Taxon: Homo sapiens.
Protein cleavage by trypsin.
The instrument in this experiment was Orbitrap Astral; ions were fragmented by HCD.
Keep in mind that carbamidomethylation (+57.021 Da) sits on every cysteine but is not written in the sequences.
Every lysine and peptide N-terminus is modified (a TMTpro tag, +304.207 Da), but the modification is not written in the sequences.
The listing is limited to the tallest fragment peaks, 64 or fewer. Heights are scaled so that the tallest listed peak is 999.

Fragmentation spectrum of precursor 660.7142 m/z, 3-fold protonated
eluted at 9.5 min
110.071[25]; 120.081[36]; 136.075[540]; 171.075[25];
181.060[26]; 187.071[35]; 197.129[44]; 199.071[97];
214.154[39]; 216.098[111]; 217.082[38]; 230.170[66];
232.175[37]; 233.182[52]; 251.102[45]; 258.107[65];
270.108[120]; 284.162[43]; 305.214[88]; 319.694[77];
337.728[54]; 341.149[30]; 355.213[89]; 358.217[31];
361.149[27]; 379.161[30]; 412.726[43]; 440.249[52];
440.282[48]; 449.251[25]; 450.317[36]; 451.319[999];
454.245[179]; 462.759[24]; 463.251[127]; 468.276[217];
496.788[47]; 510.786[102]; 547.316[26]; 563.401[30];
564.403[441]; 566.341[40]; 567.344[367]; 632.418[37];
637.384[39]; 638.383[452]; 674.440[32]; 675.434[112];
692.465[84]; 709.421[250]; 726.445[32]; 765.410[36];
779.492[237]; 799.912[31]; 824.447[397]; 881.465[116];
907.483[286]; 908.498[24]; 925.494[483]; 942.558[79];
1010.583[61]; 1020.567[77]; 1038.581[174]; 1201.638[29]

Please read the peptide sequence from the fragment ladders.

From precursor m/z 660.7142 and charge 3+, the neutral mass comes to 1979.121 Da.

y series, C-terminal residue first, counted from water plus a proton (19.018):
y1 451.319: +432.301 = K(+304.21)
y2 564.403: +113.084 = L/I
y3 692.465: +128.062 = Q
y4 779.492: +87.027 = S
y5 942.558: +163.066 = Y
Between the last y ion and the whole peptide (MH+): 1037.57 = an open gap

We read the b series from the N-terminus, starting from a proton (1.007):
b1 468.276: +467.269 = Y with the terminal +304.21
b2 567.344: +99.068 = V
b3 638.383: +71.039 = A
b4 709.421: +71.038 = A
b5 824.447: +115.026 = D
b6 925.494: +101.047 = T
b7 1038.581: +113.087 = L/I
b8 1201.638: +163.057 = Y

YVAADTLYSQIK, calculated mass 1979.122 Da, is the peptide that was matched. The ladders do not distinguish L from I.

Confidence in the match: high, 99%
Assignments:
- 136.08: immonium Y
- 187.07: int AD
- 199.07: int DT-H2O
- 216.10: int SQ
- 217.08: int DT
- 251.10: int YS
- 258.11: int AAD
- 305.21: intact tag
- 361.15: int YSQ-H2O
- 379.16: int YSQ
- 440.28: a1+
- 451.32: y1+
- 468.28: b1+
- 564.40: y2+
- 567.34: b2+
- 638.38: b3+
- 675.43: y3-NH3+
- 692.47: y3+
- 709.42: b4+
- 779.49: y4+
- 824.45: b5+
- 907.48: b6-H2O+
- 925.49: b6+
- 942.56: y5+
- 1010.58: a7+
- 1020.57: b7-H2O+
- 1038.58: b7+
- 1201.64: b8+